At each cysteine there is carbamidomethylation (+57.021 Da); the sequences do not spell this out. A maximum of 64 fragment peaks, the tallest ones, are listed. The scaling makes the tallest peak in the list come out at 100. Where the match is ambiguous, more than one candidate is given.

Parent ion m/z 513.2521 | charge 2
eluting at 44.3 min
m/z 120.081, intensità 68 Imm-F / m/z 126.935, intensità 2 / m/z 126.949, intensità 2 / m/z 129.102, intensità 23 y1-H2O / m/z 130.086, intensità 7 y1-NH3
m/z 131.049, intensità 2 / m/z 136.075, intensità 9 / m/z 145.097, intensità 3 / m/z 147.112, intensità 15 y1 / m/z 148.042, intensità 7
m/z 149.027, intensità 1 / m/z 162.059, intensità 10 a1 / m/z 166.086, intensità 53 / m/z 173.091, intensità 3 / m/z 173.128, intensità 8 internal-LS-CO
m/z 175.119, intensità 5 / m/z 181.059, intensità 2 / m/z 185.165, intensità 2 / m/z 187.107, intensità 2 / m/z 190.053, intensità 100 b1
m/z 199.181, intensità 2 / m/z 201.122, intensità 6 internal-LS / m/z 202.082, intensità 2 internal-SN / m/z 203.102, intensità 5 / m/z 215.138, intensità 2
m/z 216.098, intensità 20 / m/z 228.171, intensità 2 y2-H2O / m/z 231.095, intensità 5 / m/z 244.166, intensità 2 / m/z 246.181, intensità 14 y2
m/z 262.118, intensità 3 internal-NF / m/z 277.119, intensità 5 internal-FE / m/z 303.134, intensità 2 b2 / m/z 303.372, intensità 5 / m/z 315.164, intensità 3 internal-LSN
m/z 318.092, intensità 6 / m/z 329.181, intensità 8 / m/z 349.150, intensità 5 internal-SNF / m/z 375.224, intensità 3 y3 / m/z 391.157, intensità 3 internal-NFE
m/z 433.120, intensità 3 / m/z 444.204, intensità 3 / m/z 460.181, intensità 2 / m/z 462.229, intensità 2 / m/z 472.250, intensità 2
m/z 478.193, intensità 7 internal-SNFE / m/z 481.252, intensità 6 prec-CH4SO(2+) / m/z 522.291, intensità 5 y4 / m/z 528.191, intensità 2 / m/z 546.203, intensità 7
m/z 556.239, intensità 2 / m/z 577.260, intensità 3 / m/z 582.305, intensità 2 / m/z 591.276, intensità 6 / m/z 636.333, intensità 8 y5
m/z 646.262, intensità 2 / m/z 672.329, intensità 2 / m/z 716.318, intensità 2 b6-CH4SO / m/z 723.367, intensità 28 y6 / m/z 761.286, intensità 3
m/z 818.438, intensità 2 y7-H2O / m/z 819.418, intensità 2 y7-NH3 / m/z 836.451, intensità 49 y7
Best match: [Acetyl]-M[Oxidation]LSNFEVK (confidence 99%)
Formula: C45H72N10O15S | Mass error: -0.3 ppm | Share of listed intensity explained: 67% | Neutral mass: 1024.490 Da

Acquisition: Protease for the digest: trypsin. Dissociation method: HCD.